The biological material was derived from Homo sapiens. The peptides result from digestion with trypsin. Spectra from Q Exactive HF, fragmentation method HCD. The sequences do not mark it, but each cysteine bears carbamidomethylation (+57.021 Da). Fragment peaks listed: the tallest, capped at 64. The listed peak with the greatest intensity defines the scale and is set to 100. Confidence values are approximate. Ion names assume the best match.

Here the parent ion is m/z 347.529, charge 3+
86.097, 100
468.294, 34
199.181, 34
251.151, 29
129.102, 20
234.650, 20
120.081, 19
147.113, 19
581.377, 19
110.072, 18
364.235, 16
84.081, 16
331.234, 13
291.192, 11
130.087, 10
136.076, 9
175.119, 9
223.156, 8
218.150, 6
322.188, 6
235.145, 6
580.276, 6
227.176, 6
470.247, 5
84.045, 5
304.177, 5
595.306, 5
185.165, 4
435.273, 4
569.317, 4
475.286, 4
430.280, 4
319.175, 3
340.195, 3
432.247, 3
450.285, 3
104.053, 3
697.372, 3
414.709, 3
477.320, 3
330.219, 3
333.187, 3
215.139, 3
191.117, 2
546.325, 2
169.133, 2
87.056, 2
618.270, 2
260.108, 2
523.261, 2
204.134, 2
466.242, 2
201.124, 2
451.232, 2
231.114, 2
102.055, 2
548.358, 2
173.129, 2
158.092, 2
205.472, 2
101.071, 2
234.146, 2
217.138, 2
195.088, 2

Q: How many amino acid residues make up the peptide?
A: Number of residues: 9.

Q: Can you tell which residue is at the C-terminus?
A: R = arginine.

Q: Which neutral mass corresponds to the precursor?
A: In daltons, 1039.565, from (m/z − 1.00728) × 3.

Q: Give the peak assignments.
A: 84.05 immonium Q-NH3; 86.10 immonium L/I; 101.07 immonium Q; 104.05 immonium M; 110.07 immonium H; 158.09 y_1-NH3; 175.12 y_1; 185.17 a_2; 333.19 y_3; 414.71 y_7^2; 470.25 y_4; 569.32 y_5; 697.37 y_6

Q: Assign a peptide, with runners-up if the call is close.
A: VLMQVHASR (0.99)

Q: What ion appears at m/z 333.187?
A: The ion observed at m/z 333.187 is y_3. It represents the last 3 residues (ASR), charge 1+.

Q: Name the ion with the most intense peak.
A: mz=86.097; ion=immonium L/I; description=the immonium ion of leucine or isoleucine

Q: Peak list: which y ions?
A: y1, y3, y4, y5, y6 and y7.

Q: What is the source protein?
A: Mitochondrial adenyl nucleotide antiporter SLC25A25 (SLC25A25, Q6KCM7), residues 212 to 220.